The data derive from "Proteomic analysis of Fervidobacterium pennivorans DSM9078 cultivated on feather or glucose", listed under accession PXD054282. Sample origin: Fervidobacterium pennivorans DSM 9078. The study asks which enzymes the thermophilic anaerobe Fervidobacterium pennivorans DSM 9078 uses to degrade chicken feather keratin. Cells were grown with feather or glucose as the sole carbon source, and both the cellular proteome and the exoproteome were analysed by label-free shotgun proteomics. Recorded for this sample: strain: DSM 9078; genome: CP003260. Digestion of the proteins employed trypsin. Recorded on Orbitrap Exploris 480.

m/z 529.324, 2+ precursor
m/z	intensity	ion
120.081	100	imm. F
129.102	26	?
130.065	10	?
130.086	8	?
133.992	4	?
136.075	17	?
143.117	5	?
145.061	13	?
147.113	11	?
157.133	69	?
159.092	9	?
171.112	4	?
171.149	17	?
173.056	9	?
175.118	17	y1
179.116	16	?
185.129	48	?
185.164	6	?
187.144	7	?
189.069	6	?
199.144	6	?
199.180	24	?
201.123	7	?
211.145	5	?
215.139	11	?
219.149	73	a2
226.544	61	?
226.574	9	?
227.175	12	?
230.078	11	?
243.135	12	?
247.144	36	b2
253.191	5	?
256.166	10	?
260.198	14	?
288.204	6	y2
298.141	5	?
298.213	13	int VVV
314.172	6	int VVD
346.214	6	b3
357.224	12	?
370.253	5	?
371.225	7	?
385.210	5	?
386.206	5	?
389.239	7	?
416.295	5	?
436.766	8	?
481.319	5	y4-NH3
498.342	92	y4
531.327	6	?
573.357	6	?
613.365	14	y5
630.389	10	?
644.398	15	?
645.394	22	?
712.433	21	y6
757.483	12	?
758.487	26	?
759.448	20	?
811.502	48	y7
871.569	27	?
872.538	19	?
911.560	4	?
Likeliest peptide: FVVVDPLLR, probability 99%
Matched intensity: 39%
Cleavages seen: 6 of 8